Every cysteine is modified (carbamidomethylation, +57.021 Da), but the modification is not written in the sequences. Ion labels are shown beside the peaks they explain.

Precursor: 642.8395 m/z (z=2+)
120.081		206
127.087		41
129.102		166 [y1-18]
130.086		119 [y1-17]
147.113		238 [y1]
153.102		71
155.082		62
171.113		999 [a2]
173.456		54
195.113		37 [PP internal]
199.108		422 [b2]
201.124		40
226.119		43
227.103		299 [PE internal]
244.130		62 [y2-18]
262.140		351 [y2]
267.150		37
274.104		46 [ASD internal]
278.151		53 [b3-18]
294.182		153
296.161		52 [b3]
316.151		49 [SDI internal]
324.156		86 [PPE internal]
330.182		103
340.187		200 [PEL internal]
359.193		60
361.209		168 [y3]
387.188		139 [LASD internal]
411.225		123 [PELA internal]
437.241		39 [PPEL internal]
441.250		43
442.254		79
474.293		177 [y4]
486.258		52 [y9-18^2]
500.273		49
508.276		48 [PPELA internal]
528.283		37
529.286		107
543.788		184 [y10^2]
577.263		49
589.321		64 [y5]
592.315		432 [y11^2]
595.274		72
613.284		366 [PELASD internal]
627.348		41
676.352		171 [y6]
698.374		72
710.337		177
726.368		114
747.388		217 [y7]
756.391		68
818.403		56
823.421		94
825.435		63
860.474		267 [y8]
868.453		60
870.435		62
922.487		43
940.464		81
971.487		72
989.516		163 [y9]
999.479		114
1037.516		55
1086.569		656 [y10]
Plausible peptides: {"TPPELASDIVDK": 0.99}
Mods: none
Elemental formula: C56H93N13O21
Monoisotopic mass: 1283.6609 Da
Mass error: +2.8 ppm
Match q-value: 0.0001
Species: Fusobacterium nucleatum
Neutral mass: 1283.664 Da

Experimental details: The sample was obtained from Fusobacterium nucleatum subsp. nucleatum ATCC 23726. Recorded for this sample: strain: ATCC 23726; material: cells; genome: NZ_CP028109.1. Digested with trypsin. Recorded with HCD fragmentation (instrument: Orbitrap Fusion).